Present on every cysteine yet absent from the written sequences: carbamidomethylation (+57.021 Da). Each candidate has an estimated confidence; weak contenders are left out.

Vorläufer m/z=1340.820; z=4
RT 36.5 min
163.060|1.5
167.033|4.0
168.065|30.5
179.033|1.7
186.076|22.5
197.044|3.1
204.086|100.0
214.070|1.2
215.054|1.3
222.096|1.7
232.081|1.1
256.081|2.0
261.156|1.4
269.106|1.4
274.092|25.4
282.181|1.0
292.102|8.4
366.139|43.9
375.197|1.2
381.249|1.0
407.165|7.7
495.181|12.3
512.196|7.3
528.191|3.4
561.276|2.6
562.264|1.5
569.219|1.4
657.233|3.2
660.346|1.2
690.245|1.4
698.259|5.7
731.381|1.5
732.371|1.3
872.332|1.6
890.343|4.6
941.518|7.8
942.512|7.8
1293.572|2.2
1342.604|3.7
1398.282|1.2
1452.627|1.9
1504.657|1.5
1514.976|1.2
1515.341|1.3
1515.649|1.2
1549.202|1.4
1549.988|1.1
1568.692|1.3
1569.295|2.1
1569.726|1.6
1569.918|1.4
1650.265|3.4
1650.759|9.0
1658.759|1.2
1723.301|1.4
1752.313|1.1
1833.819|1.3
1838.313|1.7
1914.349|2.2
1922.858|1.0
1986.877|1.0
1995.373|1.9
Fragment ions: nothing assigned
Sequence: unknown
Precursor neutral mass: 5359.251 Da

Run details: The peptides come from proteins digested with trypsin. Tandem mass spectra were obtained by HCD.